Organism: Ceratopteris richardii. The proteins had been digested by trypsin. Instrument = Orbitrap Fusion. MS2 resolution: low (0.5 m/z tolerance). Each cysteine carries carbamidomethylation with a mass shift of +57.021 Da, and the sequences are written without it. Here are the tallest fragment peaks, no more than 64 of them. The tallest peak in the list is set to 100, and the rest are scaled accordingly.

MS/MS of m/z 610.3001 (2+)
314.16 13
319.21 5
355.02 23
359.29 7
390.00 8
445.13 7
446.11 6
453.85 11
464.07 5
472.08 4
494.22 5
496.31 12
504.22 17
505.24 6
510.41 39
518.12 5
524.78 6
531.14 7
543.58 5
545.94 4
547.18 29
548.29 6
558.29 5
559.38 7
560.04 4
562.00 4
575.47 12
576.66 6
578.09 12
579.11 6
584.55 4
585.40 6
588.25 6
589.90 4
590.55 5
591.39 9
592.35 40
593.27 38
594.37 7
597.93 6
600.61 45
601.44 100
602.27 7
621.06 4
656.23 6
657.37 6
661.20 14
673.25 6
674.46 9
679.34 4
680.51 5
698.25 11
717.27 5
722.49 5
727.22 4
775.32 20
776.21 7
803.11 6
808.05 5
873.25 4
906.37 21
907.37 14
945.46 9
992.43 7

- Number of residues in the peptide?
  It has 10 residues.

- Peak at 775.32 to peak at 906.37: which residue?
  The spacing comes out at 131.05. That corresponds to methionine (M), residue mass 131.04.

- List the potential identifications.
  SLIMNNPQM[+15.9949]R
P(correct): 99%

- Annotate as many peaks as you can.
  314.16 b3, 445.13 b4, 453.85 y7²⁺, 510.41 y8²⁺, 547.18 y4, 548.29 y4+i, 559.38 b5, 601.44 parent-H2O²⁺, 656.23 b6-NH3, 661.20 y5, 673.25 b6, 775.32 y6, 776.21 y6+i, 906.37 y7, 907.37 y7+i

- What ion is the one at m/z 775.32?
  m/z 775.32: y6, the last 6 residues (NNPQMR), charge 1+.